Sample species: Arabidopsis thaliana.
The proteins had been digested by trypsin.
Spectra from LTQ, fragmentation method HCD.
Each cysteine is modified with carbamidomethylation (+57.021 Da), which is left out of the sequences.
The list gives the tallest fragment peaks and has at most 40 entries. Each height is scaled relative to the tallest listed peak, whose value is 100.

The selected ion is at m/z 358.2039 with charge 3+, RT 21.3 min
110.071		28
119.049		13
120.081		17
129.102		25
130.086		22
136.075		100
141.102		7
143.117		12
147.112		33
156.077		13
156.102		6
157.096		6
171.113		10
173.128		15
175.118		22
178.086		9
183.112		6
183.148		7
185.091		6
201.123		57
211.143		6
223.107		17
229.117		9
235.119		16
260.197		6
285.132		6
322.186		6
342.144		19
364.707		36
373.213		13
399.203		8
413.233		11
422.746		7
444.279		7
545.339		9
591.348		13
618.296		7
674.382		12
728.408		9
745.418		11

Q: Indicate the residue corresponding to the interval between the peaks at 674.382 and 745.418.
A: Gap of 71.036 observed, consistent with residue mass 71.037 for alanine (A).

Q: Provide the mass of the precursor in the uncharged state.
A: Applying (m/z − 1.00728) × 3 yields 1071.590 Da.

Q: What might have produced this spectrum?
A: DIVAEELKR
ID confidence: 99%

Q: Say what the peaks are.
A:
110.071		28 ?
119.049		13 ?
120.081		17 ?
129.102		25 ?
130.086		22 ?
136.075		100 ?
141.102		7 ?
143.117		12 ?
147.112		33 ?
156.077		13 ?
156.102		6 ?
157.096		6 ?
171.113		10 ?
173.128		15 ?
175.118		22 y1+
178.086		9 ?
183.112		6 ?
183.148		7 ?
185.091		6 ?
201.123		57 a2+
211.143		6 ?
223.107		17 ?
229.117		9 b2+
235.119		16 ?
260.197		6 ?
285.132		6 ?
322.186		6 ?
342.144		19 ?
364.707		36 ?
373.213		13 y6++
399.203		8 ?
413.233		11 ?
422.746		7 y7++
444.279		7 ?
545.339		9 y4+
591.348		13 ?
618.296		7 ?
674.382		12 y5+
728.408		9 ?
745.418		11 y6+

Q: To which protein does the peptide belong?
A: Mitochondrial Rho GTPase 1 (MIRO1, Q8RXF8), residues 79 to 87; it is shared, with other genes numbering 2.

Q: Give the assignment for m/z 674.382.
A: Assignment for m/z 674.382: y5+, i.e. the last 5 residues (EELKR), charge 1+.